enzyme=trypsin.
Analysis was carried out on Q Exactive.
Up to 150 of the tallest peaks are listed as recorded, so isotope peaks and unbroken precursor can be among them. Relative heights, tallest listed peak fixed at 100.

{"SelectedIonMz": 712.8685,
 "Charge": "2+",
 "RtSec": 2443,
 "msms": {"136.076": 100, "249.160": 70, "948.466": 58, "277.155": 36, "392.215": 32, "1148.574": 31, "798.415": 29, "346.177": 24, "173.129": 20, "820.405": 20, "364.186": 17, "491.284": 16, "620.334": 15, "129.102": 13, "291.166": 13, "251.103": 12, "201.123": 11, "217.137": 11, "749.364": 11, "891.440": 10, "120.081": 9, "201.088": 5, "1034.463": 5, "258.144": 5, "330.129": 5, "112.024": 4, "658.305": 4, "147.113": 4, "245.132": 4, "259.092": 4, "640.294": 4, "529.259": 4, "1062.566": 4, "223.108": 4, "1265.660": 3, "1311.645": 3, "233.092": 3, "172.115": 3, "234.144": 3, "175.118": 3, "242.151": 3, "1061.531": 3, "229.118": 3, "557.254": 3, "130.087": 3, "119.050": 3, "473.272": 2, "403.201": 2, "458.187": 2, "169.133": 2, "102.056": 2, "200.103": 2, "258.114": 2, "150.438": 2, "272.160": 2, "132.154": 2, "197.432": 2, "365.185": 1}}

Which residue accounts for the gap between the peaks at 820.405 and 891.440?
Spacing 71.035 -> alanine (A), residue mass 71.037.

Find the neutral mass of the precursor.
1423.722 Da, where the mass equals 2 times (m/z − 1.00728).

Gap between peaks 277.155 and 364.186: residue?
The spacing of 87.031 matches serine (S), whose residue mass is 87.032.

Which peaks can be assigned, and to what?
147.11 (y1 +K); 234.14 (y2 +S); 291.17 (y3 +G); 392.22 (y4 +T); 491.28 (y5 +V); 620.33 (y6 +E); 749.36 (y7 +E); 820.41 (y8 +A); 891.44 (y9 +A); 948.47 (y10 +G); 1061.53 (y11 +L); 1148.57 (y12 +S); 1311.65 (y13 +Y); 277.16 (b2 +IY); 364.19 (b3 +S); 129.10 (y1-H2O); 130.09 (y1-NH3); 473.27 (y5-H2O); 346.18 (b3-H2O); 249.16 (a2); 173.13 (int. SL-CO); 200.10 (int. GAA); 201.09 (int. AE); 201.12 (int. SL); 223.11 (int. YS-CO); 229.12 (int. EV); 233.09 (int. YS-H2O); 242.15 (int. LGA); 251.10 (int. YS); 258.14 (int. SLG); 259.09 (int. EE); 330.13 (int. AEE); 102.06 (Imm-E); 136.08 (Imm-Y)

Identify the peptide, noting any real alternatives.
1. IYSLGAAEEVTGSK [99%]

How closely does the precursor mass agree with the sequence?
The calculated m/z equals 712.8670; accordingly, the error equals +2.1 ppm.